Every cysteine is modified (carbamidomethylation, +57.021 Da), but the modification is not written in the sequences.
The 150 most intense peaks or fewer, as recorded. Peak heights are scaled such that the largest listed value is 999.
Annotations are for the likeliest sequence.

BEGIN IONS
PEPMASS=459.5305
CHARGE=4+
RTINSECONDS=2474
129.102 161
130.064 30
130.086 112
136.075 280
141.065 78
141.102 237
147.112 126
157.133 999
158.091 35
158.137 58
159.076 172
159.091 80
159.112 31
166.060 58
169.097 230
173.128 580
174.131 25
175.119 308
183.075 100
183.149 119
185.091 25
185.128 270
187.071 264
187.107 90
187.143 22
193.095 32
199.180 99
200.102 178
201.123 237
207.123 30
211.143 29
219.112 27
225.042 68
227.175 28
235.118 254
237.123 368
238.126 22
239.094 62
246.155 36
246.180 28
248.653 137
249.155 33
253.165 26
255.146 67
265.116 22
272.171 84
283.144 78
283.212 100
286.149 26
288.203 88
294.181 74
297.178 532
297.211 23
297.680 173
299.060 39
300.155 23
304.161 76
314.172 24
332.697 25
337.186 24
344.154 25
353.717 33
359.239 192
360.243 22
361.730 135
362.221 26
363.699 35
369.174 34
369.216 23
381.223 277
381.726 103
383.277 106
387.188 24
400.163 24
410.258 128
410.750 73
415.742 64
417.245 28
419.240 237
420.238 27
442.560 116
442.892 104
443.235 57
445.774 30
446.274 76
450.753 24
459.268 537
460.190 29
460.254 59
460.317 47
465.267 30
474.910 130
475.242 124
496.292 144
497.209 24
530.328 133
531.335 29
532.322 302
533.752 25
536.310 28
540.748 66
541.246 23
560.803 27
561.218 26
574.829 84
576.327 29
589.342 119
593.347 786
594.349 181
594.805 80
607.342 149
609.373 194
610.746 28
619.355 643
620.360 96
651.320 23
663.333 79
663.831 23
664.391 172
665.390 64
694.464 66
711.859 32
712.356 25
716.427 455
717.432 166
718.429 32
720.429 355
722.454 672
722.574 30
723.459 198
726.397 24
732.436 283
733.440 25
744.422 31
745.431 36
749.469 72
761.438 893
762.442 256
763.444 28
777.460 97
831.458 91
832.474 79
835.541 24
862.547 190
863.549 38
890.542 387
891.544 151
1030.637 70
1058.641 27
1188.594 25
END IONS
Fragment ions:
157.133,a2
158.091,y1-NH3
158.137,a2 iso1
175.119,y1
185.128,b2
246.155,y2
248.653,y4^2+
249.155,y4^2+ iso1
297.178,y5^2+
297.680,y5^2+ iso1
332.697,y6^2+
337.186,PAPA internal
359.239,y3
360.243,y3 iso1
381.223,y7^2+
381.726,y7^2+ iso1
383.277,LLR internal
419.240,APHL internal
465.267,y9^2+
496.292,y4
576.327,y5-NH3
593.347,y5
594.349,y5 iso1
664.391,y6
665.390,y6 iso1
761.438,y7
762.442,y7 iso1
763.444,y7 iso2
832.474,y8
Likeliest peptide: AILLRPLEPAPAPHLAR 99%
Modified residues: none
Bond coverage: 10 of 16
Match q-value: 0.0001
Source protein: Elongation factor 2 family protein (TGGT1_286080, S7UP08)

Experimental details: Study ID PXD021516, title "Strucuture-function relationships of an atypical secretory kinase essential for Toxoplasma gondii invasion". Organism of origin: Toxoplasma gondii GT1. RON4 immunoprecipitate run into SDS-PAGE gel, in-gel trypsin digestion, nanoLC (Easy nLC 1000, C18) on Q Exactive Plus Orbitrap. The protease here was trypsin. Spectra from Q Exactive Plus.